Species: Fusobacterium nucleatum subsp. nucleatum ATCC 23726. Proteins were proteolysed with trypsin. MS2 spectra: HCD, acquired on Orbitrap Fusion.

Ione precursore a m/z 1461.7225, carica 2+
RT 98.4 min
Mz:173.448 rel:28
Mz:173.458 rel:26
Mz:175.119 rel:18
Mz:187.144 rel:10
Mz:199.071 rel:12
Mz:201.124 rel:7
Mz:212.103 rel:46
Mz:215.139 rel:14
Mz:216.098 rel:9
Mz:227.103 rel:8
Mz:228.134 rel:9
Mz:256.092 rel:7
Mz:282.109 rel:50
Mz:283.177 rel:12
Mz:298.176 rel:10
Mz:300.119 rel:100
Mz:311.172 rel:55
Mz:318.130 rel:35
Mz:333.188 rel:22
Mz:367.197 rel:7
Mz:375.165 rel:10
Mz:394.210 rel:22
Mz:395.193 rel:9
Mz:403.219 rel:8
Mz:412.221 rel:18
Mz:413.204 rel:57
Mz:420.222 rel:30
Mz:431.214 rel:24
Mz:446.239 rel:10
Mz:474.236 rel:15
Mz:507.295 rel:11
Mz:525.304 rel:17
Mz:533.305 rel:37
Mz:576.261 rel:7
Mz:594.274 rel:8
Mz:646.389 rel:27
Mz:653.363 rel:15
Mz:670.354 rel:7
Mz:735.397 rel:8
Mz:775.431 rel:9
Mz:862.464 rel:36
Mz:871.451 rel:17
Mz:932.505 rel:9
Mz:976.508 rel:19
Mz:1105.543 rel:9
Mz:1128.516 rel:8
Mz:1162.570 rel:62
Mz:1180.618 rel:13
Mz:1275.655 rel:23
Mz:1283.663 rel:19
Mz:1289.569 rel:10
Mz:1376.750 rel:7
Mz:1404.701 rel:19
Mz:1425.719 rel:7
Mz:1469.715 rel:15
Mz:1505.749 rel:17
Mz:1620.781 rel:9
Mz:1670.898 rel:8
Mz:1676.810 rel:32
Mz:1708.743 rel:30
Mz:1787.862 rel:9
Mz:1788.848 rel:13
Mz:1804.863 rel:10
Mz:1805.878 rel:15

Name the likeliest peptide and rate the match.
DTTIYPNVTLQGNTEIGENSEILSGTR
Assignment confidence: 99%
Competing matches: none

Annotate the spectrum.
y1 175.119
y3 333.188
y4 420.222
y5 533.305
y6 646.389
y7 775.431
y8 862.464
y9 976.508
y10 1105.543
y11 1162.570
y12 1275.655
y13 1404.701
y14 1505.749
y16 1676.810
y17 1804.863
b3 318.130
b4 431.214
b5 594.274
b2-H2O 199.071
b3-H2O 300.119
b4-H2O 413.204
b5-H2O 576.261
a4 403.219
int TI-CO 187.144
int VT 201.124
int PN 212.103
int TI 215.139
int NT 216.098
int PNV 311.172
int YPN 375.165
int PNVT 412.221
int YPNV 474.236
int PNVTL 525.304
int PNVTLQ 653.363
y17 iso1 1805.878